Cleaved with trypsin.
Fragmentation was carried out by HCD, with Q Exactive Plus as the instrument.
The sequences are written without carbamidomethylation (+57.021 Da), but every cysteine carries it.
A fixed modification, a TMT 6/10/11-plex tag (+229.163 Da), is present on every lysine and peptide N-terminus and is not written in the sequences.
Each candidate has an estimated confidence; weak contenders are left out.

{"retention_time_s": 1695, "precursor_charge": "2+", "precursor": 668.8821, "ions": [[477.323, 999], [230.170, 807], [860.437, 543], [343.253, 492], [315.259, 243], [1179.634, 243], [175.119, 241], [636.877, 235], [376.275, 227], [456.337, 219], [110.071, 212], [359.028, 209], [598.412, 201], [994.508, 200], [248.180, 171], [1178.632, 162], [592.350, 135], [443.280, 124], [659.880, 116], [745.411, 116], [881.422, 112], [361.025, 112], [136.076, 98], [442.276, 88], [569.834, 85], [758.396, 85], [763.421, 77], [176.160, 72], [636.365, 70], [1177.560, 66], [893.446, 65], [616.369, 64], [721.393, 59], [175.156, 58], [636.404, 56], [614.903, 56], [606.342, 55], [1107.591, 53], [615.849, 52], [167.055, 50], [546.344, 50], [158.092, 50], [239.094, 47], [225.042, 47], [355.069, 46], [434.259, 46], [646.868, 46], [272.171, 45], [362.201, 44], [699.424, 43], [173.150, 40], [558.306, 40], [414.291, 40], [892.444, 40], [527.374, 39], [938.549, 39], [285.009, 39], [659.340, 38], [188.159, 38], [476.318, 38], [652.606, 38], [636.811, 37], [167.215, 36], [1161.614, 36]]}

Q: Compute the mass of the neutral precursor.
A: Using (m/z − 1.00728) × 2, the mass is 1335.750 Da.

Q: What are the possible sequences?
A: ILCEN(deam)TK
Conf.: high

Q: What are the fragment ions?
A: y1 = 376.275, y2 = 477.323, y3 = 592.350, y4 = 721.393, y5 = 881.422, y6 = 994.508, b1 = 343.253, b2 = 456.337, b3 = 616.369, b4 = 745.411, b5 = 860.437, a1 = 315.259, parent-H2O 2+ = 659.880, whole tag = 230.170

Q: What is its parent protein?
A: Uncharacterized protein (DQK91_06460, A0A6P1ZJQ5), residues 127 to 133.

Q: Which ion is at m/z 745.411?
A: The ion b4 accounts for m/z 745.411: the first 4 residues (ILCE), charge 1+.

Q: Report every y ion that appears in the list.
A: y1, y2, y3, y4, y5 and y6.

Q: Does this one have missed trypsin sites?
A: No missed cleavages.